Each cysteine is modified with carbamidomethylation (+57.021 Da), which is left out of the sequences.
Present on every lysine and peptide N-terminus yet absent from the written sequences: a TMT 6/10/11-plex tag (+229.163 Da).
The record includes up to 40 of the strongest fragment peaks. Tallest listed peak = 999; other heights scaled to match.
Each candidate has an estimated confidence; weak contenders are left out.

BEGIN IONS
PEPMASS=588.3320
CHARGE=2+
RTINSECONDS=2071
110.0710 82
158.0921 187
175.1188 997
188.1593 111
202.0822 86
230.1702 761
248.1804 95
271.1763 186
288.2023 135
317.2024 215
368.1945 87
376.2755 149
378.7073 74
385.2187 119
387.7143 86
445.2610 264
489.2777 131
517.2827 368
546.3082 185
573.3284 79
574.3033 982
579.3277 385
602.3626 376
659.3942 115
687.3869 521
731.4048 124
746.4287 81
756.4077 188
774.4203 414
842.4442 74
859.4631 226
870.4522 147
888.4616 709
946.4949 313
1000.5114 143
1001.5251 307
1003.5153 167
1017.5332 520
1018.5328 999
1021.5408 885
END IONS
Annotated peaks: 175.12 (y1); 288.20 (y2); 489.28 (y4); 602.36 (y5); 731.40 (y6); 859.46 (y7); 317.20 (b1); 445.26 (b2); 574.30 (b3); 687.39 (b4); 774.42 (b5); 888.46 (b6); 158.09 (y1-NH3); 271.18 (y2-NH3); 385.22 (y3-NH3); 842.44 (y7-NH3); 756.41 (b5-H2O); 870.45 (b6-H2O); 546.31 (a3); 659.39 (a4); 746.43 (a5); 579.33 (precursor-H2O^2); 202.08 (internal-SN); 230.17 (whole tag)
Possible identities:
  SQELSNLR: 99%
Mods: only the fixed ones
Formula: C46[13C]4H87N14[15N]O17
Calculated mass: 1174.6509 Da
Mass error: -1.2 ppm
Bond coverage: 7 of 7
From protein: Golgin subfamily A member 5 (Golga5, Q9QYE6)
Position in protein: 219-226
Order taken from the database: none

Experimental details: Organisms in this study: Homo sapiens and Mus musculus. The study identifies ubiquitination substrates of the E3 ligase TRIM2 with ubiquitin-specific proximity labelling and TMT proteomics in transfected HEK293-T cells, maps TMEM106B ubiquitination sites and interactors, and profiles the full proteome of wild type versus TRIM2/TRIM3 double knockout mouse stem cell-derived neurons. The sample: method: TMT isobaric labelling, high pH reversed-phase fractionation, nanoLC-MS/MS DDA; fraction: fraction 7. The proteins underwent trypsin digestion. Fragmentation mode: HCD.